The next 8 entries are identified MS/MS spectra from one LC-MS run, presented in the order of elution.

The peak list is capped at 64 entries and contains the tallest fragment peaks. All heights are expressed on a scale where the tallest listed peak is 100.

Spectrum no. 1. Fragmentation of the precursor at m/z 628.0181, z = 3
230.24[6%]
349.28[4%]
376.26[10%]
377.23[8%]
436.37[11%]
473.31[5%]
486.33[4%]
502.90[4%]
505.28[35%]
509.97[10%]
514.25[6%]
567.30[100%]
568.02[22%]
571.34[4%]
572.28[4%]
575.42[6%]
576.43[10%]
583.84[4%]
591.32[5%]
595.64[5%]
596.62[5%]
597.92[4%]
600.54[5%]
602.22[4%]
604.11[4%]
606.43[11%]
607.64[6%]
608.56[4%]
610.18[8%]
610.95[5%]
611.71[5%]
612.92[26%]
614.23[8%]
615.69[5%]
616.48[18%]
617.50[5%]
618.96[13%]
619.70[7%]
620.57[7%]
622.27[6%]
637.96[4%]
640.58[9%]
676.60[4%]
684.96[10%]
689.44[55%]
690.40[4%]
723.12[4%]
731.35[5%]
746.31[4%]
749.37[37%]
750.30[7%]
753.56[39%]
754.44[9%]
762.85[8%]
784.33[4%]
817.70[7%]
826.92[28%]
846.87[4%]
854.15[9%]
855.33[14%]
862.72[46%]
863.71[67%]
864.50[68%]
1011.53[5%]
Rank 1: (tmt)-FHK(tmt)FDEDEK(tmt)
Confidence: 99%
Elemental formula: C78[13C]12H135N16[15N]3O24; Error: +4.4 ppm; Source protein: Glycerol-3-phosphate dehydrogenase, mitochondrial (Gpd2, Q64521); Precursor neutral mass: 1881.032 Da
Peak assignments: 349.28 is a1, 376.26 is y1, 436.37 is b3++, 486.33 is a2, 505.28 is y2, 509.97 is b4++, 514.25 is b2, 567.30 is b5++, 684.96 is y7++, 689.44 is b7++, 749.37 is y4, 750.30 is y4 iso1, 753.56 is y8++, 864.50 is y5, 1011.53 is y6

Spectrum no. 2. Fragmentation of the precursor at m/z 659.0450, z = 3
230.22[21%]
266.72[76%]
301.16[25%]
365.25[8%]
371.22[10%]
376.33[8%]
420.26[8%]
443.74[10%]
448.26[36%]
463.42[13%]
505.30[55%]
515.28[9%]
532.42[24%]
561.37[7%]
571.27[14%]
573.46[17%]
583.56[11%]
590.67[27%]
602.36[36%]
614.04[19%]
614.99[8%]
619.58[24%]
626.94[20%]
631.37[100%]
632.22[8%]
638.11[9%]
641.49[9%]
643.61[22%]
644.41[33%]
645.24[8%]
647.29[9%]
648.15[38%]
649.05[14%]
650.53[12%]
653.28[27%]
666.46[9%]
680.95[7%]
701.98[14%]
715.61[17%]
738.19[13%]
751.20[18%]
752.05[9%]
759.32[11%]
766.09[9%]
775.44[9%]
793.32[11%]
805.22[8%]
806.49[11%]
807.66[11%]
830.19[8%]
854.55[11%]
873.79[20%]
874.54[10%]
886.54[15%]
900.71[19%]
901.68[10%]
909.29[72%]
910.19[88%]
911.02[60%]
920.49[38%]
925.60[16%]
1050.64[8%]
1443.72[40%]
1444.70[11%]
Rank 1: (tmt)-SQQAPLAFQAGDK(tmt)R
Confidence: 99%
Elemental formula: C81[13C]8H145N23[15N]2O25; Error: +4.0 ppm; Source protein: Chondroitin sulfate proteoglycan 4 (Cspg4, Q8VHY0); Precursor neutral mass: 1974.113 Da
Peak assignments: 266.72 is y2++, 463.42 is b7++, 532.42 is y2, 561.37 is y8++, 573.46 is b3, 644.41 is b4, 645.24 is b4 iso1, 647.29 is y3, 653.28 is precursor-H2O+++, 666.46 is y10++, 701.98 is y11++, 766.09 is y12++, 775.44 is y5, 830.19 is y13++, 854.55 is b6, 886.54 is y6-NH3, 925.60 is b7, 1050.64 is y7, 1443.72 is b12, 1444.70 is b12 iso1

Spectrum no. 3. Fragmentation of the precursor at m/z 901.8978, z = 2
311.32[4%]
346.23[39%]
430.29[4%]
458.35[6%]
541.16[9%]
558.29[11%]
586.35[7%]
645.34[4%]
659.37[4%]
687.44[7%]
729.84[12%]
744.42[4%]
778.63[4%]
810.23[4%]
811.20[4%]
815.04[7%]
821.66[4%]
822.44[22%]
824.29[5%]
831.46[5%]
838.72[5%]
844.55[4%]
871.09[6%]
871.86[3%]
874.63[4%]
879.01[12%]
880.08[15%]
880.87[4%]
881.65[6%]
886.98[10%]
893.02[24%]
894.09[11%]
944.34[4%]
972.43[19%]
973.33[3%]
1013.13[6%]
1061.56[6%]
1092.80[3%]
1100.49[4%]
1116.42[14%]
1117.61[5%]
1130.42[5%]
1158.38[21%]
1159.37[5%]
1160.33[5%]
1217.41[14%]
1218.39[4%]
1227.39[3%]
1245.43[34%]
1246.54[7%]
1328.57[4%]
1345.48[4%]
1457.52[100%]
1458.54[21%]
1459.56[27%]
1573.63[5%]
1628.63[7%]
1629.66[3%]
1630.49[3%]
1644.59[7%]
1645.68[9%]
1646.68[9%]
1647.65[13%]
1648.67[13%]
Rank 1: (tmt)-C(nem)QTGC(nem)WSPDGNR
Confidence: 99%
Elemental formula: C72[13C]4H112N21[15N]O25S2; Error: +5.3 ppm; Source protein: Aladin (Aaas, P58742); Precursor neutral mass: 1801.781 Da
Peak assignments: 346.23 is y3, 430.29 is a1, 458.35 is b1, 541.16 is y5-NH3, 558.29 is y5 or a2, 586.35 is b2, 645.34 is y6, 659.37 is a3, 687.44 is b3, 744.42 is b4, 831.46 is y7, 893.02 is precursor-H2O++, 944.34 is a5, 972.43 is b5, 973.33 is b5 iso1, 1116.42 is y9, 1117.61 is y9 iso1, 1130.42 is a6, 1158.38 is b6, 1159.37 is b6 iso1, 1217.41 is y10, 1218.39 is y10 iso1, 1227.39 is b7-H2O, 1245.43 is b7, 1246.54 is b7 iso1, 1328.57 is y11-NH3, 1345.48 is y11, 1457.52 is b9, 1458.54 is b9 iso1, 1628.63 is b11, 1629.66 is b11 iso1

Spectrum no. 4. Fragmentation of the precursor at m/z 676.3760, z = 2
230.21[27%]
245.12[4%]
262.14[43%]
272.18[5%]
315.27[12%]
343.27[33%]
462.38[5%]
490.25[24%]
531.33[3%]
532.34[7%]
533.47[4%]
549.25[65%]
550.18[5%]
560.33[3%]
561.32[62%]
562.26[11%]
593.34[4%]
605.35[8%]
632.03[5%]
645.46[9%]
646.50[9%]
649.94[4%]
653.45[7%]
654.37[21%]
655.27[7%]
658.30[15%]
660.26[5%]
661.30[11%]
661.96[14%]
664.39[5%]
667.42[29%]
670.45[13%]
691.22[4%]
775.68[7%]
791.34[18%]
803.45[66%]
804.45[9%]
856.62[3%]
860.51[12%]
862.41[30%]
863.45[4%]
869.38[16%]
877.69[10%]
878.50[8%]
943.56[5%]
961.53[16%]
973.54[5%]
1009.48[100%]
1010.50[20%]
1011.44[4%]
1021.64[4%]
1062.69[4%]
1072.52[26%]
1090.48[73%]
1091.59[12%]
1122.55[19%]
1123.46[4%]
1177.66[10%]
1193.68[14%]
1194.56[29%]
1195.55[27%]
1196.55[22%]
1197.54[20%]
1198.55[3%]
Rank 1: (tmt)-IFAIEGTESR
Confidence: 99%
Elemental formula: C57[13C]4H99N14[15N]O19; Error: +2.1 ppm; Source protein: Integrin alpha-D (Itgad, Q3V0T4); Precursor neutral mass: 1350.737 Da
Peak assignments: 245.12 is y2-NH3, 262.14 is y2, 315.27 is a1, 343.27 is b1, 462.38 is a2, 490.25 is b2, 531.33 is y5-H2O, 532.34 is y5-NH3, 549.25 is y5, 550.18 is y5 iso1, 561.32 is b3, 562.26 is b3 iso1, 660.26 is y6-H2O, 661.30 is y6-NH3, 667.42 is precursor-H2O++, 791.34 is y7, 803.45 is b5, 804.45 is b5 iso1, 860.51 is b6, 862.41 is y8, 863.45 is y8 iso1, 943.56 is b7-H2O, 961.53 is b7, 1009.48 is y9, 1010.50 is y9 iso1, 1072.52 is b8-H2O, 1090.48 is b8, 1091.59 is b8 iso1, 1177.66 is b9

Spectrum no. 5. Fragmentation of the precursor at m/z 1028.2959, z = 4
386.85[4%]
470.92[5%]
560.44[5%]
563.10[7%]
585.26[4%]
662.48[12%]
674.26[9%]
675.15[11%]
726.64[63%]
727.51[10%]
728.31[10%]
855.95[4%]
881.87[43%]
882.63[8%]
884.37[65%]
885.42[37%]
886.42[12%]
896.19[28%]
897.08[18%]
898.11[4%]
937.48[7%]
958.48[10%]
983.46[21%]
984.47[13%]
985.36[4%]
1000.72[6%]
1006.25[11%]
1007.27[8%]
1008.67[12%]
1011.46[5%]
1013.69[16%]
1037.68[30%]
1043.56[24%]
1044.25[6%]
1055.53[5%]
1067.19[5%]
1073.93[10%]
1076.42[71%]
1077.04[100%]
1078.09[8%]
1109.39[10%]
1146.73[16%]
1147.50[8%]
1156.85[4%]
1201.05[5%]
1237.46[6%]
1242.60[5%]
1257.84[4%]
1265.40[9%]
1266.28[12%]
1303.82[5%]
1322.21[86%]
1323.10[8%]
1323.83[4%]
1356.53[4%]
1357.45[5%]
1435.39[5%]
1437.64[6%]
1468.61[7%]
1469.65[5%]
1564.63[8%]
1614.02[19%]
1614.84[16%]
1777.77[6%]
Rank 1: (tmt)-K(tmt)ANPAIAQAQPNQPQEAGQQLPESTAVPLPSSC(nem)R
Confidence: 90%
Elemental formula: C171[13C]8H291N49[15N]2O57S; Error: +4.3 ppm; Source protein: SAYSvFN domain-containing protein 1 (Saysd1, Q8K190); Precursor neutral mass: 4109.154 Da
Peak assignments: 386.85 is b3++, 470.92 is b5++, 563.10 is b7++, 662.48 is b9++, 674.26 is y5, 726.64 is b10++, 884.37 is y7, 885.42 is y7 iso1, 896.19 is b13++, 983.46 is y8, 984.47 is y8 iso1, 1008.67 is b15++, 1201.05 is b19++, 1242.60 is y11, 1265.40 is b20++, 1322.21 is b21++, 1323.83 is b9, 1468.61 is y13, 1469.65 is y13 iso1, 1614.02 is b27++

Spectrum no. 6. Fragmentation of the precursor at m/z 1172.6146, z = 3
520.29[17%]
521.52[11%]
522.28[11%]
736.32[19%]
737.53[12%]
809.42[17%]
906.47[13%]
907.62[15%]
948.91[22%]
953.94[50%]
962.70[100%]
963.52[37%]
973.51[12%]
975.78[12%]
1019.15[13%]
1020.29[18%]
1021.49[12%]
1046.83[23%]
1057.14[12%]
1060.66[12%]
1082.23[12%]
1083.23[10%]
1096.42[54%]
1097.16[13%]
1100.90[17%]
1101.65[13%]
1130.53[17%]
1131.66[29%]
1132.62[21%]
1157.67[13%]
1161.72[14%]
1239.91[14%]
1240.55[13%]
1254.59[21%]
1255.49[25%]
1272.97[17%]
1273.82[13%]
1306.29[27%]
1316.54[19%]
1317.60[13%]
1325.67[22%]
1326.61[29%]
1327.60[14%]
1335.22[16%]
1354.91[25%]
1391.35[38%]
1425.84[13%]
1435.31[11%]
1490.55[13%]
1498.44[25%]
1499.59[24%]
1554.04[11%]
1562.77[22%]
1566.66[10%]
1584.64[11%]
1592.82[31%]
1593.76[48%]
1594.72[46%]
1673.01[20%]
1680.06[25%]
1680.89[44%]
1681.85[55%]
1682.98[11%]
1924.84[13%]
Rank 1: (tmt)-YESSLYSQEYSK(tmt)PAVASFNGLSEGSK(tmt)
Confidence: 99%
Elemental formula: C149[13C]12H246N33[15N]3O51; Error: +4.1 ppm; Source protein: Microtubule-associated protein 1B (Map1b, P14873); Precursor neutral mass: 3514.822 Da
Peak assignments: 520.29 is y3, 522.28 is b2, 736.32 is y5, 809.42 is b5, 906.47 is y7, 962.70 is b12++, 975.78 is y15++, 1019.15 is y16++, 1020.29 is y8, 1046.83 is b14++, 1096.42 is b15++, 1100.90 is y17++, 1131.66 is b16++, 1254.59 is y10, 1272.97 is y20++, 1316.54 is b9, 1317.60 is b9 iso1, 1325.67 is y11, 1566.66 is b11, 1592.82 is y14

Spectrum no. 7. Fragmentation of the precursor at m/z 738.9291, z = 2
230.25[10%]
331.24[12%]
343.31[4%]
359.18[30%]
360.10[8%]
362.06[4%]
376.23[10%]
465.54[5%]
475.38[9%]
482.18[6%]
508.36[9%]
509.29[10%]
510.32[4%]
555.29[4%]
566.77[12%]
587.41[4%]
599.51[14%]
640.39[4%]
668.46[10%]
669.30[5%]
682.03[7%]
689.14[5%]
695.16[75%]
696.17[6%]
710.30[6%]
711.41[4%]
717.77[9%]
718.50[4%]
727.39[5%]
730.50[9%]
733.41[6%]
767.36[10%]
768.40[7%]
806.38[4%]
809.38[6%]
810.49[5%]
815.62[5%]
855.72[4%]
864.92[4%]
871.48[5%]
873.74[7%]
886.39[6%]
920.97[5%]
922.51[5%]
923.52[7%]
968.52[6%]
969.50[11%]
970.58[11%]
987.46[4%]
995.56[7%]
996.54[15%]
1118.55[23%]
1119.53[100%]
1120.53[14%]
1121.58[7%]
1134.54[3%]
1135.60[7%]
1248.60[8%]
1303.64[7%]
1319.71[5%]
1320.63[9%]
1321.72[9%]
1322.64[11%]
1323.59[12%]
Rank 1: (tmt)-EPVLVC(nem)PPLR
Confidence: 99%
Elemental formula: C65[13C]4H114N15[15N]O17S; Error: +4.3 ppm; Source protein: Large ribosomal subunit protein mL50 (Mrpl50, Q8VDT9); Precursor neutral mass: 1475.844 Da
Peak assignments: 331.24 is a1, 359.18 is b1, 360.10 is b1 iso1, 482.18 is y4, 555.29 is b3, 640.39 is a4, 668.46 is b4, 669.30 is b4 iso1, 710.30 is y5, 711.41 is y5 iso1, 767.36 is b5, 809.38 is y6, 922.51 is y7, 995.56 is b6, 1118.55 is y9

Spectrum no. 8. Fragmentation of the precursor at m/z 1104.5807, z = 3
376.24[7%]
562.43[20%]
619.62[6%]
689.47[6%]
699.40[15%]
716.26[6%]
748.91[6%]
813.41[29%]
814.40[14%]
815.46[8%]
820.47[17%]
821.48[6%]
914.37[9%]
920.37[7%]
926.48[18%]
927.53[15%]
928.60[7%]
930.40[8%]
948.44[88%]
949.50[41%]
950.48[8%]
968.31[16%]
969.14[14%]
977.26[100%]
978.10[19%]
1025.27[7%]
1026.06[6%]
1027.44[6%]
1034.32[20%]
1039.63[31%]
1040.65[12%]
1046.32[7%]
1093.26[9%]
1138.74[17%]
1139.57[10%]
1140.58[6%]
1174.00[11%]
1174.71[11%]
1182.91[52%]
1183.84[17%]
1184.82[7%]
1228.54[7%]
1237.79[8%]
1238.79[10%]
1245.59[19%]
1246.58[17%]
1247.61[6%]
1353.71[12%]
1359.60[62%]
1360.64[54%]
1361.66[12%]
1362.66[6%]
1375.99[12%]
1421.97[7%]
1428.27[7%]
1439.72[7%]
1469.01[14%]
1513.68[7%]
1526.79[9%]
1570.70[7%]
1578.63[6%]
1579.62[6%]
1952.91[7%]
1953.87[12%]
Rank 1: (tmt)-VEGSSMQPSLNPGGSQSSDVVLLNHWK(tmt)
Confidence: 99%
Elemental formula: C138[13C]8H233N37[15N]2O46S; Error: +5.5 ppm; Source protein: Mitochondrial inner membrane protease subunit 2 (Immp2l, Q8BPT6); Precursor neutral mass: 3310.720 Da
Peak assignments: 376.24 is y1, 562.43 is y2, 689.47 is b5, 699.40 is y3, 813.41 is y4, 814.40 is y4 iso1, 820.47 is b6 or b15-H2O++, 926.48 is y5, 930.40 is b7-H2O, 948.44 is b7, 949.50 is b7 iso1, 977.26 is y16++, 1027.44 is b8-H2O, 1034.32 is y17++, 1039.63 is y6, 1040.65 is y6 iso1, 1138.74 is y7, 1139.57 is y7 iso1, 1182.91 is y20++, 1228.54 is b10-NH3, 1237.79 is y8, 1245.59 is b10, 1359.60 is b11, 1360.64 is b11 iso1, 1375.99 is b25++, 1469.01 is b26++, 1513.68 is b13, 1526.79 is y11, 1570.70 is b14, 1952.91 is y16

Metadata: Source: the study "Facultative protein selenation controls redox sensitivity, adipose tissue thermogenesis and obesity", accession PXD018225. Biological source: Mus musculus. The digestion used trypsin. The mass spectrometer used was LTQ Orbitrap Velos, with CID as the fragmentation method. Fragment masses are of low resolution, good to about 0.5 m/z.